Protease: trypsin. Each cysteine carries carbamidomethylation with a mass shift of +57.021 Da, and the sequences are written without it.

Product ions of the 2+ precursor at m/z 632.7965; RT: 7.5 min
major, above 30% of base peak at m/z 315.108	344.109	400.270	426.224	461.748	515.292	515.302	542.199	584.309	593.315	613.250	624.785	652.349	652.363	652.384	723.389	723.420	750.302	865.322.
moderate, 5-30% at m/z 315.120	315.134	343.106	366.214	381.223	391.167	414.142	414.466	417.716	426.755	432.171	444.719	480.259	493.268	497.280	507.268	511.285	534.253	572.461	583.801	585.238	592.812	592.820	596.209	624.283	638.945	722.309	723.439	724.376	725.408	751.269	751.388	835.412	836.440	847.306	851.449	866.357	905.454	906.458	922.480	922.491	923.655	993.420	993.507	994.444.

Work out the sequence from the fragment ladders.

The 2+ precursor at m/z 632.7965 corresponds to a neutral mass of 1263.578 Da.

y ladder (C-terminus first), start = water + proton (19.018):
y ion 400.270: +381.252 = unidentified residues
y ion 515.292: +115.022 = D
y ion 652.349: +137.057 = H
y ion 723.389: +71.040 = A
y ion 851.449: +128.060 = Q
y ion 922.480: +71.031 = A
From the final y ion to the full peptide (MH+): 342.11 = unidentified residues

b ions read from the N-terminal end; the starting point is a proton (1.007):
b ion 343.106: +342.099 = unidentified residues
b ion 414.142: +71.036 = A
b ion 542.199: +128.057 = Q
b ion 613.250: +71.051 = A
b ion 750.302: +137.052 = H
b ion 865.322: +115.020 = D
b ion 993.420: +128.098 = K
(MH+ - H2O) less the final b ion: 253.16 = a mass that would fit P + R

Sequence with mass gaps: (342.099 Da)AQAHDK(253.16 Da).

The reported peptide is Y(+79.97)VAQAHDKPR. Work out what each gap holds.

Y(+79.97)V accounts for the 342.099 gap (calc. 342.098).
PR accounts for the 253.16 gap (calc. 253.154).
The whole peptide comes to 1263.576 Da, against 1263.578 measured.

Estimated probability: 0.99
Annotated peaks: 400.270 -> y3, 515.292 -> y4, 652.349 -> y5, 723.389 -> y6, 851.449 -> y7, 426.224 -> y7^2+, 922.480 -> y8, 461.748 -> y8^2+, 511.285 -> y9^2+, 343.106 -> b2, 414.142 -> b3, 542.199 -> b4, 613.250 -> b5, 750.302 -> b6, 865.322 -> b7, 993.420 -> b8, 497.280 -> y4-H2O, 417.716 -> y7-NH3^2+, 905.454 -> y8-NH3, 596.209 -> b5-NH3, 847.306 -> b7-H2O, 315.108 -> a2, 583.801 -> precursor-H3PO4^2+, 624.283 -> precursor-NH3^2+, 906.458 -> y8-NH3 M+1